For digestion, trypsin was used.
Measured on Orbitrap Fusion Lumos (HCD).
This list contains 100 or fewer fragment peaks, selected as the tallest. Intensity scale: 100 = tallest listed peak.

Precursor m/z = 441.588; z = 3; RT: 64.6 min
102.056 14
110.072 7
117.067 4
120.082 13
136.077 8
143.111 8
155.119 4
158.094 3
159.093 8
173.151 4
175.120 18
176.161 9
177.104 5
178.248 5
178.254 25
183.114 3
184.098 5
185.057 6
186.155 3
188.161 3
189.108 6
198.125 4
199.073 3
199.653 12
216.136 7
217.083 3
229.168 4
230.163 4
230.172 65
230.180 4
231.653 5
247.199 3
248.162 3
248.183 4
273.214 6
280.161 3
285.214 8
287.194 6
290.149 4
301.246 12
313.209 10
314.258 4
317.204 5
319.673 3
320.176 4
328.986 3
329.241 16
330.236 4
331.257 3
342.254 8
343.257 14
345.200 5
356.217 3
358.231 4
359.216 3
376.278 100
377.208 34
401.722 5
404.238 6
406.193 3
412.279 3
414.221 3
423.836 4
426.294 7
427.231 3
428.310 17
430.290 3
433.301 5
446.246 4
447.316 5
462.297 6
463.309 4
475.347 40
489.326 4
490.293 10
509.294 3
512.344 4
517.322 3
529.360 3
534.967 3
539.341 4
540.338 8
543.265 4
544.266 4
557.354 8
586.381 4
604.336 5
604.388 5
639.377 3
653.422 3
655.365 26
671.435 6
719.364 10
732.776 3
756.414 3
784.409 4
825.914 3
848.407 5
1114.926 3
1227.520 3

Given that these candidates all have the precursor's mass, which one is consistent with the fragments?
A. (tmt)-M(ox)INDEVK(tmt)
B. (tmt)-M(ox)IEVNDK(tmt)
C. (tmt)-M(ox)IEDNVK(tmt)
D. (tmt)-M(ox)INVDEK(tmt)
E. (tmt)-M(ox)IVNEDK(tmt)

Answer A: (tmt)-M(ox)INDEVK(tmt). b and y ions with a match: 8 for A, 3 for B, 5 for C, 4 for D and 3 for E.

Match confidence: 99%
Identified fragments: 376.278 y1+; 230.172 whole tag; 475.347 y2+; 377.208 b1+; 655.365 b4-CH4SO+; 102.056 E immonium; 719.364 b4+; 490.293 b2+; 540.338 b3-CH4SO+; 426.294 b2-CH4SO+; 462.297 a2+; 604.336 b3+; 848.407 b5+; 604.388 y3+; 784.409 b5-CH4SO+; 586.381 y3-H2O+